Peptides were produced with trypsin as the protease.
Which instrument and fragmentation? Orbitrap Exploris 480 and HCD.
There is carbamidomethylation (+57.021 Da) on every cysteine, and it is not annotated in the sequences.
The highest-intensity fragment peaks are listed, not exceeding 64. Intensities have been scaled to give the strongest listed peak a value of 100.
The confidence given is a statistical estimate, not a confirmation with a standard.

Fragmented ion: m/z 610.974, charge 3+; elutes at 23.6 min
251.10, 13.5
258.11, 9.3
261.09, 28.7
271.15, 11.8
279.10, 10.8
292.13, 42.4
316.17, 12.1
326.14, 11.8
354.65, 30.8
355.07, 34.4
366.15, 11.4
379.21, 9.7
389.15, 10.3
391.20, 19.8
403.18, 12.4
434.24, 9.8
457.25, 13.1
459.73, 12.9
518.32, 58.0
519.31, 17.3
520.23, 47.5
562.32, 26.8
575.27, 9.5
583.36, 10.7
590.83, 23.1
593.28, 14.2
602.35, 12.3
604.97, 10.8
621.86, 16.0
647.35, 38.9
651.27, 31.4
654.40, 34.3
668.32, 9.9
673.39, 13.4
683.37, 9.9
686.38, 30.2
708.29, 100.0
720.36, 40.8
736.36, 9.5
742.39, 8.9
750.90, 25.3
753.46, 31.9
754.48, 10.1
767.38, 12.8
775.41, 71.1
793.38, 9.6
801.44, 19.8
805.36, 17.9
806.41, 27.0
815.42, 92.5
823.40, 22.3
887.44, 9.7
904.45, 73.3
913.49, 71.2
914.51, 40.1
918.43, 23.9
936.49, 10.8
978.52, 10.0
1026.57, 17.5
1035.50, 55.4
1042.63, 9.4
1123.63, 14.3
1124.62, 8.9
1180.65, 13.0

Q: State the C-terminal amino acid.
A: Lysine [K].

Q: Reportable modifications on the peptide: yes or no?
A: Negative.

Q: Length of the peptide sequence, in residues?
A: It contains 19 residues.

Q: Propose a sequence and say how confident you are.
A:
- HGGGGPGMGPICVASHLVK (99%)

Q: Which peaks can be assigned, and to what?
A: 326.14 = b8++, 354.65 = b9++, 366.15 = b5+, 403.18 = b10++, 457.25 = y8++, 520.23 = b7+, 562.32 = y10++, 583.36 = y5+, 590.83 = y11++, 604.97 = prec-H2O+++, 647.35 = y12-H2O++, 651.27 = b8+, 654.40 = y6+, 708.29 = b9+, 753.46 = y7+, 793.38 = b17++, 805.36 = b10+, 913.49 = y8+, 918.43 = b11+, 1026.57 = y9+, 1123.63 = y10+, 1180.65 = y11+

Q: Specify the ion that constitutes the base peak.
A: m/z 708.29 is due to b9+, that is, the first 9 residues (HGGGGPGMG), charge 1+.